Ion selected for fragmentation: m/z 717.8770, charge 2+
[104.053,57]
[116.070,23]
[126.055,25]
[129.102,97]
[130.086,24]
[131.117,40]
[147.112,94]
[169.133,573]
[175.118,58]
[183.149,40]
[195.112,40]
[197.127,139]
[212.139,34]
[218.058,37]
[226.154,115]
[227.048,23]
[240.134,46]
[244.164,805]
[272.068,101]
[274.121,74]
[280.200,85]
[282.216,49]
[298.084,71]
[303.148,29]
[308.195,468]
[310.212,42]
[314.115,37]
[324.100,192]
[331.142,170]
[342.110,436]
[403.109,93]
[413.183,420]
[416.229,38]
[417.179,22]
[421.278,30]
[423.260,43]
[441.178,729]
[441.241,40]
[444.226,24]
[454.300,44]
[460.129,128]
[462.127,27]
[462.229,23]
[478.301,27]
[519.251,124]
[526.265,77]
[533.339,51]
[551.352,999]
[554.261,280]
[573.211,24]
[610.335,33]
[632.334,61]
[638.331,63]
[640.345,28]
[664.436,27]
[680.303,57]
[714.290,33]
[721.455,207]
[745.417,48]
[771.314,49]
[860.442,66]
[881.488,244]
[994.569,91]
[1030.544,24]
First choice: C(+39.99)TPVIC(+57.02)GLPPIPK (0.75)
Observed mass: 1433.739 Da
Fragment assignments: 551.352 y5, 244.164 y2, 441.178 b4, 169.133 internal PV-CO, 308.195 internal LPP, 342.110 b3, 413.183 a4, 554.261 b5, 881.488 y8, 721.455 y7, 324.100 b3-H2O, 331.142 internal IC(+57.02)G, 197.127 internal PV, 226.154 y2-H2O, 129.102 y1-H2O, 147.112 y1, 994.569 y9, 526.265 a5, 274.121 internal IC(+57.02), 771.314 b7, 454.300 y4, 310.212 internal PVI, 195.112 internal PP, 218.058 internal C(+57.02)G, 314.115 a3, 714.290 b6, 421.278 internal LPPI, 640.345 internal PVIC(+57.02)GL, 664.436 y6, 130.086 y1-NH3, 444.226 internal IC(+57.02)GL, 227.048 b2-H2O

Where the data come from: The sample was obtained from Salmo salar. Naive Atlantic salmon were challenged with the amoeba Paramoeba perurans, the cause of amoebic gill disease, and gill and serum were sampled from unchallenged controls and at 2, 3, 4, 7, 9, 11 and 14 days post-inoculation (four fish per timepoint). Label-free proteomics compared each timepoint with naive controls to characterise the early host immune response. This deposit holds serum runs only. Conditions of this sample: material: blood serum. Cleaved with trypsin. Run on Q Exactive, fragmented with HCD.